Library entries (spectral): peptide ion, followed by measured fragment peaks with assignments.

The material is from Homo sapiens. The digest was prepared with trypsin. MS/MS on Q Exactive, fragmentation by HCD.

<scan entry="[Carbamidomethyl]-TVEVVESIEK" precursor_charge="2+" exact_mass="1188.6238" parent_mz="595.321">
<mz_array>129.1023 130.0863 131.0815 133.0426 136.0756 141.0656 141.1021 143.1178 147.1129 157.1333 158.0923 167.0933 167.1174 173.1282 175.1184 183.1129 185.1283 186.1222 199.1436 201.1231 212.1391 213.1235 229.1183 230.1497 240.1341 250.1189 258.1445 274.1869 276.1555 298.1401 310.1754 312.1553 316.1502 328.1866 330.1657 342.1649 387.1865 389.2418 397.2077 411.2248 415.2176 429.2335 457.2295 459.2074 476.2712 486.2573 490.2595 508.2403 510.2948 526.2518 540.2657 544.2650 605.3132 639.3378 660.3667 704.3813 747.4006 803.4498 862.4255 914.4832 931.4474 932.4919 975.5084 1031.5593</mz_array>
<intensity_array>0.06 0.03 0.36 0.02 0.05 0.04 0.03 0.06 0.04 0.03 0.27 0.03 0.03 0.06 0.07 0.02 0.25 0.06 0.02 0.07 0.10 0.09 0.10 1.00 0.07 0.02 0.28 0.10 0.07 0.04 0.04 0.03 0.04 0.05 0.02 0.03 0.12 0.06 0.03 0.03 0.02 0.02 0.04 0.02 0.15 0.04 0.02 0.02 0.03 0.08 0.02 0.04 0.12 0.05 0.02 0.18 0.03 0.16 0.04 0.07 0.04 0.50 0.02 0.07</intensity_array>
<label>"y1-H2O" "y1-NH3" "a1" "" "" "" "" "" "y1" "" "" "" "" "int SI-CO" "" "int SI-H2O" "" "" "int VV" "int SI" "" "" "int VE" "a2" "b2-H2O" "" "b2" "" "y2" "int VES-H2O" "int VEV-H2O" "int ESI-H2O" "int VES" "int VEV" "int ESI" "" "b3" "y3" "" "" "int VVES" "int VESI" "int EVVE" "int ESIE" "y4" "b4" "" "" "" "" "" "" "y5" "" "" "y6" "" "y7" "" "b8" "" "y8" "" "y9"</label>
</scan>
Reliability: good

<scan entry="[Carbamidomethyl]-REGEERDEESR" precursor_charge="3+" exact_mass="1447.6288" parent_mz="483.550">
<mz_array>127.0867 129.0658 129.1026 130.0866 147.1131 156.0766 158.0928 159.0767 161.0743 173.0922 173.1286 175.1192 183.0764 200.1027 200.9781 201.1238 240.0982 240.1346 241.0818 244.1660 256.0933 256.1295 258.1076 258.1444 262.1522 284.1725 304.1545 307.0100 319.1433 320.0920 327.1291 330.2025 331.1711 334.1697 337.1505 340.1706 349.1761 350.1969 354.6628 375.1322 400.1922 416.6992 418.2043 422.1820 455.2820 460.7067 465.2067 472.2017 477.8765 478.2128 509.2137 519.1859 520.2371 529.2354 580.2573 584.2636 594.2512 602.2828 618.2623 622.3015 635.2669 637.2837 753.3169 857.3644</mz_array>
<intensity_array>0.13 0.10 1.00 0.29 0.48 0.25 0.12 0.06 0.23 0.17 0.12 0.98 0.11 0.11 0.12 0.10 0.11 0.15 0.06 0.12 0.11 0.28 0.11 0.13 0.30 0.10 0.23 0.10 0.23 0.20 0.06 0.28 0.10 0.62 0.15 0.11 0.28 0.13 0.25 0.06 0.12 0.12 0.84 0.21 0.11 0.25 0.14 0.17 0.11 0.12 0.39 0.06 0.11 0.29 0.06 0.07 0.16 0.06 0.14 0.27 0.11 0.12 0.13 0.17</intensity_array>
<label>"" "" "" "" "" "" "y1-NH3" "" "" "" "" "y1" "" "" "" "" "" "" "" "" "" "" "" "" "y2" "" "" "" "" "" "" "" "" "" "" "" "" "" "" "" "b3" "" "" "" "" "y7++" "b7++" "" "prec-NH3+++" "prec-NH3+++ isotope" "" "" "y4" "b4" "" "" "b9++" "" "y10++" "" "y5" "" "" ""</label>
</scan>
Reliability: good

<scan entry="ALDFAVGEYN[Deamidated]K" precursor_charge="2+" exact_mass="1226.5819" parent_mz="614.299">
<mz_array>129.1025 130.0654 130.0867 136.0759 143.1180 147.1130 157.0975 157.1338 159.0921 171.1132 175.1194 183.1131 183.1497 185.1288 187.0719 191.1179 201.1237 219.1132 226.1190 228.1352 228.1708 229.1183 235.1079 242.1501 244.1292 262.1399 263.1028 271.1756 279.0974 284.1397 286.1401 300.1555 326.1703 327.1460 329.1820 334.1398 350.1348 357.1772 371.1911 376.1866 402.2031 405.1746 407.1921 419.2292 425.2029 433.2083 447.2244 465.1615 504.2451 518.2650 536.2361 554.2379 554.3218 564.2275 571.3356 593.2574 611.2673 619.2709 635.2681 710.3352 781.3727 928.4413 1025.4539 1043.4677</mz_array>
<intensity_array>0.12 0.02 0.07 0.09 0.03 0.12 0.02 0.84 0.04 0.04 0.09 0.02 0.02 0.36 0.08 0.03 0.03 0.08 0.03 0.03 0.02 0.10 0.24 0.02 0.04 0.24 0.19 0.03 0.04 0.04 0.08 0.39 0.04 0.06 0.03 0.29 0.05 0.04 0.02 0.03 0.03 0.08 0.03 0.05 0.34 0.06 0.04 0.07 0.03 0.04 0.05 0.06 0.04 0.05 1.00 0.02 0.64 0.04 0.03 0.46 0.44 0.26 0.03 0.49</intensity_array>
<label>"y1-H2O" "" "y1-NH3" "Imm-Y" "int AV-CO" "y1" "int VG" "a2" "" "int AV" "" "" "" "b2" "int GE" "int FA-CO" "int LD-CO" "int FA" "" "int AVG" "" "int LD" "int DF-CO" "" "y2-H2O" "y2" "int DF" "" "int YN[Deamidated]" "" "int VGE" "b3" "" "" "" "int DFA" "int GEY" "int AVGE" "" "int LDF" "" "" "y3-H2O" "a4" "y3" "int DFAV" "b4" "int GEYN[Deamidated]" "" "b5" "y4-H2O" "" "" "" "" "y5-H2O" "y5" "" "" "y6" "y7" "y8" "y9-H2O" "y9"</label>
</scan>
Reliability: firm

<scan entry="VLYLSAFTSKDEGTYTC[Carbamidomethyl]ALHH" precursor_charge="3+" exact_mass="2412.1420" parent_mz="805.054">
<mz_array>129.1026 133.0433 136.0760 156.0770 169.1336 175.1191 178.0650 185.1651 197.1291 201.1231 213.1601 227.1032 249.1602 251.1514 275.1252 277.1552 284.1608 289.0970 293.1121 293.1405 326.2443 331.2021 360.2345 376.2238 398.2043 402.1800 406.2001 489.3055 635.3690 637.2871 642.3263 665.7675 698.8657 738.3364 749.4082 750.4208 777.8692 778.1178 796.3228 810.3566 866.3885 878.4474 883.8906 901.3946 919.9155 953.9295 962.9321 965.5026 991.5354 1002.4733 1019.4779 1059.4636 1078.5569 1101.0013 1101.4995 1103.5437 1120.5780 1188.4994 1193.4551 1194.5059 1208.6313 1283.6390 1303.5286 1396.7264</mz_array>
<intensity_array>0.23 0.08 0.69 0.26 0.07 0.20 0.10 1.00 0.07 0.10 1.00 0.07 0.38 0.07 0.20 0.25 0.07 0.19 0.07 0.12 0.23 0.10 0.10 0.25 0.07 0.10 0.12 0.09 0.10 0.09 0.19 0.07 0.23 0.17 0.21 0.11 0.09 0.10 0.08 0.10 0.07 0.32 0.08 0.10 0.09 0.07 0.24 0.08 0.32 0.07 0.11 0.11 0.07 0.14 0.21 0.09 0.35 0.09 0.11 0.07 0.07 0.42 0.12 0.31</intensity_array>
<label>"" "Imm-C(cam)" "Imm-Y" "y1" "" "" "" "a2" "" "int LS" "b2" "" "int LY-CO" "int LH" "y2-H2O" "int LY" "" "" "" "y2" "" "" "" "b3" "" "" "" "b4" "" "y5" "" "" "" "y6" "" "" "" "" "" "y14++" "" "" "y15++" "y7" "" "y17-H2O++" "y17++" "" "" "" "y18++" "y9" "" "y19++" "y19++ isotope" "" "" "y10" "" "" "b11-NH3" "" "y11" ""</label>
</scan>
Reliability: firm